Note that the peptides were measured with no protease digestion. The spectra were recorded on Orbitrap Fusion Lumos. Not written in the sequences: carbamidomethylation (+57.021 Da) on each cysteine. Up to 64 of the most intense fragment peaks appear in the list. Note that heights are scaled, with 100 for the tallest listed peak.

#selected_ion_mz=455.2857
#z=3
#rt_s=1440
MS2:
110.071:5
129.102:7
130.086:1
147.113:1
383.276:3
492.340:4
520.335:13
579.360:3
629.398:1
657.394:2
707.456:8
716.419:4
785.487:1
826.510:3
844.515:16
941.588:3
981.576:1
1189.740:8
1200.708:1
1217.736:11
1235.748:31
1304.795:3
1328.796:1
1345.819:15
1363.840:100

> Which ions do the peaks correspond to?
y1 +K at 147.11 | y4 +RIY at 579.36 | y5 +K at 707.46 | y6 +H at 844.52 | y7 +H at 981.58 | b3 +RLL at 383.28 | b4 +H at 520.34 | b5 +H at 657.39 | b6 +K at 785.49 | b7 +R at 941.59 | b9 +IY at 1217.74 | y1-H2O at 129.10 | y1-NH3 at 130.09 | b9-NH3 at 1200.71 | a4 at 492.34 | a5 at 629.40 | a9 at 1189.74 | prec at 1363.84 | H immonium at 110.07

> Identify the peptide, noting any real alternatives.
  RLLHHKRIYK, secure, 99%

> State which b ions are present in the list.
b3, b4, b5, b6, b7 and b9.

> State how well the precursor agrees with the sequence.
Calculated m/z 455.2860 implies an error of -0.6 ppm.